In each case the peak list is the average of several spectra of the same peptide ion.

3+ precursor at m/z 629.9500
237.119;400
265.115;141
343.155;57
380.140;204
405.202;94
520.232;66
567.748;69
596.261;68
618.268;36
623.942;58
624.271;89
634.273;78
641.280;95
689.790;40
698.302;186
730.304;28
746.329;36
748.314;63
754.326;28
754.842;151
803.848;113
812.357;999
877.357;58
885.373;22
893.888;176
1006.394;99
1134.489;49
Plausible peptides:
1) TYDLNFKEENNDGSNK | confident, 99%
Theoretical neutral mass: 1886.8282 Da | Protein: Enolase 1 (ENO1, P26301) | Residues: 264-279 | Protein's organism: Zea mays
Peak assignments:
  812.357 y14²⁺
  237.119 a2
  380.140 b3
  698.302 y12²⁺
  893.888 y15²⁺
  754.842 y13²⁺
  265.115 b2
  803.848 y14-NH3²⁺
  1006.394 y9
  641.280 y11²⁺
  405.202 y4
  624.271 precursor-NH3³⁺
  634.273 y6
  567.748 y10²⁺
  596.261 y15³⁺
  520.232 y5
  748.314 y7
  623.942 precursor-H2O³⁺
  877.357 y8
  343.155 int DLN
  1134.489 y10
  689.790 y12-NH3²⁺
  746.329 y13-NH3²⁺
  730.304 y7-H2O
  754.326 b6
  885.373 y15-NH3²⁺

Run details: Species of origin: Zea mays. The spectra were recorded with CID fragmentation.